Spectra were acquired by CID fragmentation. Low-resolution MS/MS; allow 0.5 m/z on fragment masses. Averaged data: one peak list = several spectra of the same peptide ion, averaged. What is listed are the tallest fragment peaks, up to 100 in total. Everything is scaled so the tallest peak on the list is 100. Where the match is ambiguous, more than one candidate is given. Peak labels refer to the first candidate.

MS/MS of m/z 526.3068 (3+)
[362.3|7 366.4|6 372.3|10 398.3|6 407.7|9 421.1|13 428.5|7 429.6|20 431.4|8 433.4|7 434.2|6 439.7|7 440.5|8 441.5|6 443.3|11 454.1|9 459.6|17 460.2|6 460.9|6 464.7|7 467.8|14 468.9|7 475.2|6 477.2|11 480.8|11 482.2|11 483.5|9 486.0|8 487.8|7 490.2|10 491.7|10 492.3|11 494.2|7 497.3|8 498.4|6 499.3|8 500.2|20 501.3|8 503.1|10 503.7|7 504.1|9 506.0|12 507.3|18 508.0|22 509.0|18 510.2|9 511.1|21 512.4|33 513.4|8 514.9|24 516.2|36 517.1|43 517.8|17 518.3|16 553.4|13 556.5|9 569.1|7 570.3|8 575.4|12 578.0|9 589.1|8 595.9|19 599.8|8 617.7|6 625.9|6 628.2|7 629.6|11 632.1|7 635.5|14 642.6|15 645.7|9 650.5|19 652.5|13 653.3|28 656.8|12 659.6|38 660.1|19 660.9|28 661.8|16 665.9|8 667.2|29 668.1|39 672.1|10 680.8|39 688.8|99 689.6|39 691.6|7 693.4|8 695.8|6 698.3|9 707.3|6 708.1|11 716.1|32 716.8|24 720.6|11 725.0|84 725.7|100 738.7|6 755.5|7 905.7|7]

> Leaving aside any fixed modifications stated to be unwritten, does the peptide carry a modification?
No modification to report.

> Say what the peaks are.
494.2 is y4, 720.6 is y6 +LI, 454.1 is y8 2+ +AD, 660.9 is y11 2+ +EER, 725.0 is y12 2+ +K, 486.0 is b8 2+, 578.0 is b10 2+ +IA, 659.6 is b11 2+ +Y, 716.1 is b12 2+ +L, 497.3 is b4-H2O

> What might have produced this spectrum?
KKEERADLIAYLK, probability 99%

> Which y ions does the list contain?
y4, y6, y8, y11 and y12.

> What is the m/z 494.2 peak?
m/z 494.2 is y4: the last 4 residues (AYLK), charge 1+.